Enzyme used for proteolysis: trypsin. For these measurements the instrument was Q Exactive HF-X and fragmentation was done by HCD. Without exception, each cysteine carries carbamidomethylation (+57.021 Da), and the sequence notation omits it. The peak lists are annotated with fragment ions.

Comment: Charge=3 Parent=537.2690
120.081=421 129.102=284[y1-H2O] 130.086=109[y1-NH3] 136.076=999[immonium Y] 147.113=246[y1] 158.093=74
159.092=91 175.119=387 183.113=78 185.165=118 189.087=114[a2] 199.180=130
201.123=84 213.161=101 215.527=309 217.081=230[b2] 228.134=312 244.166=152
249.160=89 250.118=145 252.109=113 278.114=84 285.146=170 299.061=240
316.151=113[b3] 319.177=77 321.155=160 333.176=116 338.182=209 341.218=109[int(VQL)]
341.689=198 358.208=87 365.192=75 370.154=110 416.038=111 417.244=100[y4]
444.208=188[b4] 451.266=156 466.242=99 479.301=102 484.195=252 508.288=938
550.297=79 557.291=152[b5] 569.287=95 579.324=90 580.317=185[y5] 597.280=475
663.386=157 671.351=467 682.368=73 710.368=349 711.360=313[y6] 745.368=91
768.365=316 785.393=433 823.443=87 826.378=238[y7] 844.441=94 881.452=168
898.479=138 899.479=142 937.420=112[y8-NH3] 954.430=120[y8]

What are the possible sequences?
SEVQLVQDMYNGVK - confident
Probably mixed in: MTHNLLLNYGLYR, 3+, precursor 536.62. Ions: y1 175.119, y2 338.182, b3 370.154, y3 451.266, b4 484.195, y4 508.288, b5 597.280, y5 671.351, b6 710.368, y6 785.393, b7 823.443, y7 898.479